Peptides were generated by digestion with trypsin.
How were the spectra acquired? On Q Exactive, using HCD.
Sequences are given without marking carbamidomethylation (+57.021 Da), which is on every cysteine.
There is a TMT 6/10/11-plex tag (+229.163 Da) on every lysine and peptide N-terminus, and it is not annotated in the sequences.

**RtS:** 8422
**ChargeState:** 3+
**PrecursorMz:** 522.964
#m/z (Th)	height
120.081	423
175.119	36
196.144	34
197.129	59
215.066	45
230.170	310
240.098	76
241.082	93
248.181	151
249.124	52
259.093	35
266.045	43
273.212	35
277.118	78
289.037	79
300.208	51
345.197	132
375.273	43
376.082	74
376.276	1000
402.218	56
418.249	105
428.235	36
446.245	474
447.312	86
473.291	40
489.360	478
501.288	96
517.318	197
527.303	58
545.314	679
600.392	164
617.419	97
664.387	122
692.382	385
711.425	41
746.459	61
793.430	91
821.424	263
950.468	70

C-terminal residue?
Lysine, K.

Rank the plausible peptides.
DTVFEEQIK
Probability correct: 99%

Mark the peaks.
y1 376.276
y2 489.360
y3 617.419
y4 746.459
b1 345.197
b2 446.245
b3 545.314
b4 692.382
b5 821.424
b6 950.468
y3-NH3 600.392
b2-H2O 428.235
b3-H2O 527.303
a2 418.249
a3 517.318
a4 664.387
a5 793.430
int. EE-H2O 241.082
int. FE-CO 249.124
int. EE 259.093
int. FE 277.118
imm. F 120.081
cleaved tag 230.170

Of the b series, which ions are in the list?
b1, b2, b3, b4, b5 and b6.

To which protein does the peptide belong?
Unconventional myosin-Va (MYO5A, Q9Y4I1), residues 570 to 578.

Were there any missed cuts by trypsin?
No missed sites.